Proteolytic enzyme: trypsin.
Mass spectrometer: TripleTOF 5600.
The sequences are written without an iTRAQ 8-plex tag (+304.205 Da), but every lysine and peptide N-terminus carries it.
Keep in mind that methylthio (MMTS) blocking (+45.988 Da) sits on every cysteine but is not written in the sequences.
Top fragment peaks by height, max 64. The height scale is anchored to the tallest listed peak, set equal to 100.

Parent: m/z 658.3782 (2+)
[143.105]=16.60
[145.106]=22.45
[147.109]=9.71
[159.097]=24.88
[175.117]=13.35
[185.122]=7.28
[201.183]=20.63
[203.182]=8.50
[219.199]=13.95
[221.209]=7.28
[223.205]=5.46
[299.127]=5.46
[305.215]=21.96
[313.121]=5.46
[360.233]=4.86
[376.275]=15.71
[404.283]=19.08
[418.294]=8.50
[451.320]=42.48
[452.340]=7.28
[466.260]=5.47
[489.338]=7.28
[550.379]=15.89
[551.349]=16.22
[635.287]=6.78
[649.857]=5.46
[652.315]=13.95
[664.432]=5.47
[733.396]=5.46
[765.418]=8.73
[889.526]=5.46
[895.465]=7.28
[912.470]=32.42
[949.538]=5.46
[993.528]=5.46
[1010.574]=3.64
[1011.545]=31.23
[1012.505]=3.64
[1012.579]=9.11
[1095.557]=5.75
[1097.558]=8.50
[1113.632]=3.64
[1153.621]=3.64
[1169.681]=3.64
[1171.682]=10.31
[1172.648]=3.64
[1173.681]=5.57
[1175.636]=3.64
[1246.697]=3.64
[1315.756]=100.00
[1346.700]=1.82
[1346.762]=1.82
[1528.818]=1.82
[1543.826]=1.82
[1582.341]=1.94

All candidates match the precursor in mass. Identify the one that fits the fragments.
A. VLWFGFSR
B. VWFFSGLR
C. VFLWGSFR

Candidate C. How many b and y ions match? 3 for A, 3 for B and 7 for C.

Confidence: 95%
Assigned peaks: 175.117 -> y1, 404.283 -> b1, 551.349 -> b2, 635.287 -> y5-NH3, 649.857 -> p-NH3(2+), 652.315 -> y5, 664.432 -> b3, 765.418 -> y6, 889.526 -> b5-H2O, 912.470 -> y7